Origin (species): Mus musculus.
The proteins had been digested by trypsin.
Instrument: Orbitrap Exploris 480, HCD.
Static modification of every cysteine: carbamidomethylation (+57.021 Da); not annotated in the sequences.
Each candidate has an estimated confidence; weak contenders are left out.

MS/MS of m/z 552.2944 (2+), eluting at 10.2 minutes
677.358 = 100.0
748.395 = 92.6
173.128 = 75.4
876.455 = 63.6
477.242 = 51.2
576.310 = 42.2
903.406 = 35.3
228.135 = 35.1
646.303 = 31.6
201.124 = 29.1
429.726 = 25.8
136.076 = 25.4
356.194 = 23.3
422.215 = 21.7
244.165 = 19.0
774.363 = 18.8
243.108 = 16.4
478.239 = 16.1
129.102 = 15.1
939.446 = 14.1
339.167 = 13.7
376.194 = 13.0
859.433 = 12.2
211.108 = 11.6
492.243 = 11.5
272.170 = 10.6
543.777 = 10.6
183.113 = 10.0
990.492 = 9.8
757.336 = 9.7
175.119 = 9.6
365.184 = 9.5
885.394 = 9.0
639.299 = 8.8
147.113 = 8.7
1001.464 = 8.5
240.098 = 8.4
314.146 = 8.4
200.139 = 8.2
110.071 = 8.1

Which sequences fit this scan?
LNQATVTSNR - 0.99

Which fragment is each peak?
internal TV-CO = 173.128 | y1+ = 175.119 | internal TV-H2O = 183.113 | a2+ = 200.139 | internal TV = 201.124 | b2-NH3+ = 211.108 | b2+ = 228.135 | internal NQ = 243.108 | internal NQA = 314.146 | b3-NH3+ = 339.167 | b3+ = 356.194 | y3+ = 376.194 | y8-H2O++ = 429.726 | y4+ = 477.242 | p-NH3++ = 543.777 | y5+ = 576.310 | y6+ = 677.358 | y7+ = 748.395 | y8-NH3+ = 859.433 | y8+ = 876.455 | y9+ = 990.492

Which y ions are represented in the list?
y1, y3, y4, y5, y6, y7, y8 and y9.

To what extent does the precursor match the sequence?
The calculated m/z equals 552.2938; accordingly, the error equals +1.1 ppm.

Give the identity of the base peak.
Peak at m/z 677.358, assigned y6+: the last 6 residues (TVTSNR), charge 1+.